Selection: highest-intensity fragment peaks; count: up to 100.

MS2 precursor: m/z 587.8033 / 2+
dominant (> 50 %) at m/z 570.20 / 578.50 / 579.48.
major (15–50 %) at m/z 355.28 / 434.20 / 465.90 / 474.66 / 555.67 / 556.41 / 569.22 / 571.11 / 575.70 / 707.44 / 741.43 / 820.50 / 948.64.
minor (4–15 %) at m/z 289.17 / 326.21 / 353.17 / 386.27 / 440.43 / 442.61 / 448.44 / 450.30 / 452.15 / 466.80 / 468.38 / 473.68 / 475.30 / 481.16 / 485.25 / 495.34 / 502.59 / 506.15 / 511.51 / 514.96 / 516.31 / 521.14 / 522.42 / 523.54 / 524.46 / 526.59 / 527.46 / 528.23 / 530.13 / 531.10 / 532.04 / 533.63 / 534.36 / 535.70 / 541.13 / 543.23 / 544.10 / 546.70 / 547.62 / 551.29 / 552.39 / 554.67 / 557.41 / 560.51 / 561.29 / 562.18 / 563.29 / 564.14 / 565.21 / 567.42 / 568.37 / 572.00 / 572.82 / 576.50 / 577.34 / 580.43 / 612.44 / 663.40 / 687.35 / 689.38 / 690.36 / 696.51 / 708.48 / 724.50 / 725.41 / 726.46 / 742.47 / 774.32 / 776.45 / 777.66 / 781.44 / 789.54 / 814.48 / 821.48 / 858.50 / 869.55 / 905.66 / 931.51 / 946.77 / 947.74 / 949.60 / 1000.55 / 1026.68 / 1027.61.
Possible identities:
#1 NRDLIEGAMR (confidence 0.95)
Elemental formula: C47H83N17O16S | Theoretical neutral mass: 1173.5924 Da | Intensity explained: 17% | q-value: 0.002 | Order not shown by the fragments: R2-D3, G7-A8
Ions assigned:
m/z 578.50: parent-18(2+)
m/z 434.20: y4
m/z 741.43: b6
m/z 789.54: y7
m/z 531.10: y9(2+)
m/z 869.55: b8
m/z 386.27: b3
m/z 289.17: y2-17
m/z 781.44: b7-17
m/z 1000.55: b9
m/z 612.44: b5
m/z 742.47: b6+i

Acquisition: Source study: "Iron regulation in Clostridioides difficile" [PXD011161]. Sample origin: Clostridioides difficile 050-P50-2011. Conditions of this sample: material: cells (cytoplasmic proteome); genotype: wild type; treatment: high iron; dose: 15 µM iron; time: exponential growth phase; medium: Clostridium difficile minimal medium (CDMM). Enzyme used for proteolysis: trypsin. Instrument: LTQ Orbitrap Elite (fragmentation by CID). Fragment tolerance: 0.5 m/z.